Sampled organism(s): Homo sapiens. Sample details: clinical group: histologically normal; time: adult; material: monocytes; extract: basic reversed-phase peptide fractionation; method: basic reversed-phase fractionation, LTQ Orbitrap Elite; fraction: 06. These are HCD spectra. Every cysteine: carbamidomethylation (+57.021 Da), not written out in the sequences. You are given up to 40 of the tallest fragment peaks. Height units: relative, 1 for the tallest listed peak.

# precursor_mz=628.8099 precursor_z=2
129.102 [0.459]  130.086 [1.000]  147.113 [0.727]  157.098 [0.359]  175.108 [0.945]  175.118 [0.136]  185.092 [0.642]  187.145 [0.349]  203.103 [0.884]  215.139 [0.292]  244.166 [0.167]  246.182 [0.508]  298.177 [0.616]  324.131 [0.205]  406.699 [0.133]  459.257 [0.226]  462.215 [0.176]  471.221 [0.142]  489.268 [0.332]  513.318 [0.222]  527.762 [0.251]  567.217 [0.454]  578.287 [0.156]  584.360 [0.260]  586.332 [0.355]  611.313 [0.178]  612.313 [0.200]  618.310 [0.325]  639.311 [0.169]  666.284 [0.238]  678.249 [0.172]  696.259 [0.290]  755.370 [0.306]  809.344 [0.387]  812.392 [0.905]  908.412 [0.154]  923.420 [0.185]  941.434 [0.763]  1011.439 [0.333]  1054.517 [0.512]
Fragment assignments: 147.113 = y1 +K, 246.182 = y2 +V, 489.268 = y4 +NE, 618.310 = y5 +E, 755.370 = y6 +H, 812.392 = y7 +G, 406.699 = y7²⁺, 941.434 = y8 +E, 471.221 = y8²⁺, 1054.517 = y9 +L, 527.762 = y9²⁺, 578.287 = y10²⁺ +T, 203.103 = b2 +TT, 639.311 = b6, 1011.439 = b9 +ENE, 129.102 = y1-H2O, 130.086 = y1-NH3, 923.420 = y8-H2O, 462.215 = y8-H2O²⁺, 185.092 = b2-H2O, 298.177 = b3-H2O, 175.108 = a2, 611.313 = a6, 187.145 = int TL-CO, 215.139 = int TL, 324.131 = int EGH
Top candidate: TTLEGHENEVK (0.99)
Formula: C52H85N15O21
Monoisotopic mass: 1255.6044 Da
Share of listed intensity explained: 76%
Source protein: Probable cytosolic iron-sulfur protein assembly protein CIAO1 (CIAO1, O76071)
Species: Homo sapiens
Order taken from the database: N8-E9